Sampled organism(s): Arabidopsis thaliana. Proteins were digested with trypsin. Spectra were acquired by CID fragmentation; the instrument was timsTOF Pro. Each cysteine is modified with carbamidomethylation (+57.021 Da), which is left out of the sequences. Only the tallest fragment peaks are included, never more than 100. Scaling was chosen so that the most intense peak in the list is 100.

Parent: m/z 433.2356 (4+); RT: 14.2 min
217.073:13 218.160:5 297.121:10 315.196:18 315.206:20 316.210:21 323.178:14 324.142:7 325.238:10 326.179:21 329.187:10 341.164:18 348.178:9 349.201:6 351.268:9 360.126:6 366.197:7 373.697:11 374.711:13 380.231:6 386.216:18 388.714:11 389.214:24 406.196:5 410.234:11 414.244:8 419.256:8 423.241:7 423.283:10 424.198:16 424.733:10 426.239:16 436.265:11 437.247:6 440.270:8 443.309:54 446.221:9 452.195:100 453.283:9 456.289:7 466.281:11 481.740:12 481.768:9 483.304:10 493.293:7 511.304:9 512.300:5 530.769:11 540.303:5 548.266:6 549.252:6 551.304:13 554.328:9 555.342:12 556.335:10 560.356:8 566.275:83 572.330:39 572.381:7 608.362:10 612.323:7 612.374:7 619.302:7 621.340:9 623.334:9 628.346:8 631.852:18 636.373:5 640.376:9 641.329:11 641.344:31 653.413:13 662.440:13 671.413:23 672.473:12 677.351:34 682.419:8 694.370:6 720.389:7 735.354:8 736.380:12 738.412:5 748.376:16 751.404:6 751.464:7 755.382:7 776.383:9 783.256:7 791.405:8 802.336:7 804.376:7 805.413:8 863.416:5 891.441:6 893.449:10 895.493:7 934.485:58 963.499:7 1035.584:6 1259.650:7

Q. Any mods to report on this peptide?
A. No reportable modification.

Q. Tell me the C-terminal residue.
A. That is lysine (K).

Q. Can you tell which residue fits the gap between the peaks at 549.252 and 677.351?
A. Gap 128.099: lysine (K), residue mass 128.095.

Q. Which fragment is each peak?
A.
315.21 y3 +PAK
443.31 y4 +K
572.33 y5 +E
671.41 y6 +V
493.29 y14(3+)
452.20 b4
549.25 b5 +P
677.35 b6 +K
388.71 b7(2+) +V
891.44 b8 +D
446.22 b8(2+)
481.74 b9(2+) +A
554.33 y5-18
653.41 y6-18
1035.58 y10-18
748.38 b14-17(2+)
424.20 a4

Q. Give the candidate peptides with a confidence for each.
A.
1. HDAQPKVDAPVEKPAK - 99%

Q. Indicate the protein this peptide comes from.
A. Large ribosomal subunit protein eL6z (RPL6A, Q9FZ76), residues 48 to 63; it is shared, with other genes numbering 5.

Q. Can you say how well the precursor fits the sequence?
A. Computed m/z 433.2362, giving -1.5 ppm error.

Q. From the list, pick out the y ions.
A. y3, y4, y5, y6 and y14.

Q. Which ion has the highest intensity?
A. m/z 452.195 is due to b4, that is, the first 4 residues (HDAQ), charge 1+.